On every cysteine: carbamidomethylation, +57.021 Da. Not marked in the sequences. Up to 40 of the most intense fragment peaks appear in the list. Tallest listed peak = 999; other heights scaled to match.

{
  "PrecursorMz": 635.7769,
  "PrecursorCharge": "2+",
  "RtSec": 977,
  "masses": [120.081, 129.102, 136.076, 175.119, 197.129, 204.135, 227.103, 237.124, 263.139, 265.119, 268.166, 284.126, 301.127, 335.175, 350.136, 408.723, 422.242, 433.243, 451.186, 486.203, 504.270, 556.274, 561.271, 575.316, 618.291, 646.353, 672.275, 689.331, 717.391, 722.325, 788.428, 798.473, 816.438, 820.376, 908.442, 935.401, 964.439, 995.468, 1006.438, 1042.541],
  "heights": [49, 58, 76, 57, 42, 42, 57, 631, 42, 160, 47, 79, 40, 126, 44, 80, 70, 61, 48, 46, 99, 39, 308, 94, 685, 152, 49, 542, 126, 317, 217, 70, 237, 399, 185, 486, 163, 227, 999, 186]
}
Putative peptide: TYADMAGPEMGK (prob. 99%)
Explained intensity: 64%
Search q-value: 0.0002
Protein: Mitochondrial phosphate carrier protein (PPAR00522_LOCUS16904, A0A7S0V9K2)
Location: 133-144
What each peak is: 204.135: y2; 335.175: y3; 561.271: y5; 618.291: y6; 689.331: y7; 820.376: y8; 935.401: y9; 1006.438: y10; 265.119: b2; 451.186: b4; 129.102: y1-H2O; 237.124: a2; 227.103: internal-PE; 284.126: internal-GPE; 350.136: internal-YAD; 136.076: imm(Y)

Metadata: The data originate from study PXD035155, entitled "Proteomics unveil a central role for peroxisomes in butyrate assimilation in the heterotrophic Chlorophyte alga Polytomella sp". The biological source of the sample is Polytomella sp. SAG 198.80. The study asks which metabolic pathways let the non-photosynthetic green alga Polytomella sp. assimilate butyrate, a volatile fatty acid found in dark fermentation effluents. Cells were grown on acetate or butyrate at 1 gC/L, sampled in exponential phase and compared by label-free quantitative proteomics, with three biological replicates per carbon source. Sample details: strain: SAG 198.80; material: cells; medium: HBP medium with butyrate (1 gC/L); time: exponential growth phase. Enzyme: trypsin. The spectra were recorded on Q Exactive HF.